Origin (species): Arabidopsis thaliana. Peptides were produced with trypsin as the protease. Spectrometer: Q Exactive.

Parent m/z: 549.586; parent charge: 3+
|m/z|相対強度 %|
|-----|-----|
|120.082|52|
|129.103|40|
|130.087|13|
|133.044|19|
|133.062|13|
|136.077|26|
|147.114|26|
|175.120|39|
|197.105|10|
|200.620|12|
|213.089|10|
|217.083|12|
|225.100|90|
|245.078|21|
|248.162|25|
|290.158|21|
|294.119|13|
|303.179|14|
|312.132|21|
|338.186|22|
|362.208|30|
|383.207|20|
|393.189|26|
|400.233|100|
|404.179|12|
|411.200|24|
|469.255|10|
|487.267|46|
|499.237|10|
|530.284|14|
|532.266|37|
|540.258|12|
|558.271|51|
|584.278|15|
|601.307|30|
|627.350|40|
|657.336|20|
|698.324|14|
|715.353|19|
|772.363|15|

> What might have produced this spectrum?
- SHSVFVDC[Carbamidomethyl]NNSPGAR [near certain, 99%]

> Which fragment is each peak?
{"y1": 175.120, "y3": 303.179, "y4": 400.233, "y4++": 200.620, "y5": 487.267, "y6": 601.307, "y7": 715.353, "b2": 225.100, "b3": 312.132, "b4": 411.200, "b5": 558.271, "b6": 657.336, "b7": 772.363, "y4-NH3": 383.207, "y5-H2O": 469.255, "y6-NH3": 584.278, "y7-NH3": 698.324, "b3-H2O": 294.119, "b4-H2O": 393.189, "b5-H2O": 540.258, "a2": 197.105, "imm. F": 120.082, "imm. C(cam)": 133.044}